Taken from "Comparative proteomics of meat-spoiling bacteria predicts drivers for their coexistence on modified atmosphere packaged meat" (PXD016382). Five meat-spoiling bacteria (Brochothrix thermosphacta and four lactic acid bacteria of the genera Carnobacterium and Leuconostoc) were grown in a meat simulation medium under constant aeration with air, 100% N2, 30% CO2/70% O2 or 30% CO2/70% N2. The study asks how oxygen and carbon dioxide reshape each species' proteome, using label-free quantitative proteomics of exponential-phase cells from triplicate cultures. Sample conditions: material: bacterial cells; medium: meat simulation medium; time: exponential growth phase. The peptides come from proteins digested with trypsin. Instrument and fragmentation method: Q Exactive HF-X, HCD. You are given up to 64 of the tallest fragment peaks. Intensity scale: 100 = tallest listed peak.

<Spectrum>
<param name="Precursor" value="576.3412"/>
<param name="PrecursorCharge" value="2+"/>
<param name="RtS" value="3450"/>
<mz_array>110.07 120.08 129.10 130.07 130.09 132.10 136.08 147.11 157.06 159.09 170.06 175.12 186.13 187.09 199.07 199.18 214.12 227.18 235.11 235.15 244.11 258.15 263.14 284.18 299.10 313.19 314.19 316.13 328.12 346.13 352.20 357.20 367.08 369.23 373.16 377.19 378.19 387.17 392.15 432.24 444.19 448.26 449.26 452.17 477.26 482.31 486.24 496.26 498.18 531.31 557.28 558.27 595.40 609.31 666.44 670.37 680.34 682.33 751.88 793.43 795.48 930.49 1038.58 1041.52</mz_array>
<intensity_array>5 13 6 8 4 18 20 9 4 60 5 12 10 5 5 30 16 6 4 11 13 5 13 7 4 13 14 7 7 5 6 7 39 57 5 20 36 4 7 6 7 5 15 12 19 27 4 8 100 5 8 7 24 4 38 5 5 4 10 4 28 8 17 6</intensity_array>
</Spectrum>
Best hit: IGWEALLPPR
Confidence: 90%
Next best: IGWEAILPPR (confidence 5%)
I/L variants: identical fragment masses.
PTMs: none | Theoretical neutral mass: 1150.6499 Da | Error: +15.6 ppm | Matched intensity: 35% | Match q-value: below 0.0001 | Measured neutral mass: 1150.668 Da
Assigned peaks (best match): immonium W = 159.09; y3 = 369.23; y6 = 666.44; y7 = 795.48; y4 = 482.31; y5 = 595.40; y9 = 1038.58; y1 = 175.12; b5 = 557.28; b3 = 357.20; internal GWEA = 444.19; y3-NH3 = 352.20; internal GWE = 373.16; b6 = 670.37; b4 = 486.24; internal WEA = 387.17
Further peaks fit a co-eluting peptide: LIDTEVQHLAFWEK (3+), giving y1 = 147.11; b2 = 227.18; y4 = 609.31; y5 = 680.34; y6 = 793.43; y7 = 930.49